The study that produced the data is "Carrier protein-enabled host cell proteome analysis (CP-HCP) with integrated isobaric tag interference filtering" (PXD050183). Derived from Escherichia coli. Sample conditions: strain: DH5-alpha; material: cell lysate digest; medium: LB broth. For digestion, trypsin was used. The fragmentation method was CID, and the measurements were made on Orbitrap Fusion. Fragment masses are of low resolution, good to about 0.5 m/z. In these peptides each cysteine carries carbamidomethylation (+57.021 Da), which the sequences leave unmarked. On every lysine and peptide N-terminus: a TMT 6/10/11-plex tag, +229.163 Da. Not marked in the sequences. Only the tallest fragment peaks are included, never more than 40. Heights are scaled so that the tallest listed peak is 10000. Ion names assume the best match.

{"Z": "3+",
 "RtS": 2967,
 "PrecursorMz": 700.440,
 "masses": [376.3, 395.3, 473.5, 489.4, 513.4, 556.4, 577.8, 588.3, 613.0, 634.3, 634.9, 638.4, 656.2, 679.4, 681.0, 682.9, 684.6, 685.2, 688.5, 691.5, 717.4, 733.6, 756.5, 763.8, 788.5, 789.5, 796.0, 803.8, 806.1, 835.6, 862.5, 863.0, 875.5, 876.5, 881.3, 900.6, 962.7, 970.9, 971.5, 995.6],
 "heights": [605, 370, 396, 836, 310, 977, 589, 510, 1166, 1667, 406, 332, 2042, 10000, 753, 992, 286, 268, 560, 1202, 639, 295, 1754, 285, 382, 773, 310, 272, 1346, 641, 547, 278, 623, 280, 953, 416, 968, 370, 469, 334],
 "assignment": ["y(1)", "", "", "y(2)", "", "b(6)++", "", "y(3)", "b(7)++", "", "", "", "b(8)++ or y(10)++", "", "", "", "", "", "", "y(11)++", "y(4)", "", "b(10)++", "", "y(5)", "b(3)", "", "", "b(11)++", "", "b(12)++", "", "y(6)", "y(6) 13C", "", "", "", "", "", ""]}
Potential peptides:
#1 KMAPPQISAEVLK - 0.99
Modifications: only the fixed ones
Formula: C87[13C]12H170N19[15N]3O24S
Bond coverage: 9 of 12
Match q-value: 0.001
Order not fixed by the main ion series: K1-M2, P4-Q6